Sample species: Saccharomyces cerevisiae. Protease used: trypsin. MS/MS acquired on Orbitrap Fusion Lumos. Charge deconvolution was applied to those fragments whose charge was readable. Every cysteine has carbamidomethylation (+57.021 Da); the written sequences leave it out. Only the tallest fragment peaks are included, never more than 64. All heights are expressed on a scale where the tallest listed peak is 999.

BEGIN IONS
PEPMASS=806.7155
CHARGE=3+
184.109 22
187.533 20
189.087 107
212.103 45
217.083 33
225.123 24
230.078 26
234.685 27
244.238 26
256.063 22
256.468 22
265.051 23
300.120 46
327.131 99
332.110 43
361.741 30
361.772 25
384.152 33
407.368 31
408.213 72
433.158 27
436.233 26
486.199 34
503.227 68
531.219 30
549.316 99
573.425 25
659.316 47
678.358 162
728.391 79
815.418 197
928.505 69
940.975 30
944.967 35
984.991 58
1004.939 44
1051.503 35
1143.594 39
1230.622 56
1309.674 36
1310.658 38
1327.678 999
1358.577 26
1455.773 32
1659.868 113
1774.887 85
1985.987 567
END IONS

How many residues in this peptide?
22 residues long.

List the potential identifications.
1. TSEDPNDGFKPSGGTLHELNFR (confidence 99%)

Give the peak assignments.
mz,ion
1327.678,y12
1985.987,y18
815.418,y6
678.358,y5
1659.868,y15
189.087,b2
327.131,DPN internal
549.316,y4
1774.887,y16
728.391,y13^2
408.213,y6^2
928.505,y7
984.991,y18-NH3^2
1230.622,y11
659.316,PNDGFK internal
300.120,b3-H2O
212.103,PN internal
332.110,SED internal
1143.594,y10
1310.658,y12-NH3
1309.674,y12-H2O
944.967,y17^2
384.152,PNDG internal
217.083,SE internal
1455.773,y13
531.219,PNDGF internal
433.158,b4
436.233,y3
230.078,ND internal
184.109,PN-CO internal

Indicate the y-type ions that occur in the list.
y3, y4, y5, y6, y7, y10, y11, y12, y13, y15, y16, y17 and y18.

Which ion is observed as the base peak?
m/z 1327.678 is y12: the last 12 residues (PSGGTLHELNFR), charge 1+.

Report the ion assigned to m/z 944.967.
At m/z 944.967: y17^2, corresponding to the last 17 residues (NDGFKPSGGTLHELNFR), charge 2+.